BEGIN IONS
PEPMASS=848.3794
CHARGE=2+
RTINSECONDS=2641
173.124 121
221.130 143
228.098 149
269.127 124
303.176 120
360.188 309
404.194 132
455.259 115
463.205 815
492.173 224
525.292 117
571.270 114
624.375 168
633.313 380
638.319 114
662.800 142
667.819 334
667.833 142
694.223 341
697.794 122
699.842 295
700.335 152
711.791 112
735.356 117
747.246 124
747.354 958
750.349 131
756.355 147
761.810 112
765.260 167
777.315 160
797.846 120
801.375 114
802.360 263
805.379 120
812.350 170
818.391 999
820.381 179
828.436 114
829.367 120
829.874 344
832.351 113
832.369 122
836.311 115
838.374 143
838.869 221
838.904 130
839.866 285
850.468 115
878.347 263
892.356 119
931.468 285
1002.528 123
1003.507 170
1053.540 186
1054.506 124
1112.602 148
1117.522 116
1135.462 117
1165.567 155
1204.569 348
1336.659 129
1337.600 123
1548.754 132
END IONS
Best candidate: TGSN[Deamidated]MSDALANAVC[Carbamidomethyl]QR
Conf.: 0.85
Alternative assignments: TGSNMSDALANAVC[Carbamidomethyl]QR selected as M+1 [0.05]
A deamidated peptide is hard to tell from a heavier isotope of the unmodified one.
Formula: C65H110N22O27S2; Calculated monoisotopic mass: 1694.7352 Da; Protein: LIM and senescent cell antigen-like-containing domain protein 2 (LIMS2, Q7Z4I7); Neutral mass: 1694.744 Da; Residues the ladder does not order: G2-M5, A12-V13, Q15-R16
Ion assignments (best match): 303.18 is y2 +QR | 463.21 is y3 +C[Carbamidomethyl] | 633.31 is y5 +AV | 747.35 is y6 +N | 818.39 is y7 +A | 931.47 is y8 +L | 1002.53 is y9 +A | 1117.52 is y10 +D | 1204.57 is y11 +S | 797.85 is y15²⁺ | 492.17 is b5 | 694.22 is b7 +SD | 765.26 is b8 +A | 878.35 is b9 +L | 801.38 is y7-NH3 | 228.10 is b3-H2O | 747.25 is b8-H2O | 839.87 is precursor-NH3²⁺

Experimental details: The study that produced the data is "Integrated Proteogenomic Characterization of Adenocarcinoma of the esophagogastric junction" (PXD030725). The analysed material came from Homo sapiens. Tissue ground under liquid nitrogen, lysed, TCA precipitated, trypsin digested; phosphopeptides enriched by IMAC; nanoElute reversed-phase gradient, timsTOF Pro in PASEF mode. The sample: material: esophagogastric junction tissue. The proteins were cleaved with trypsin.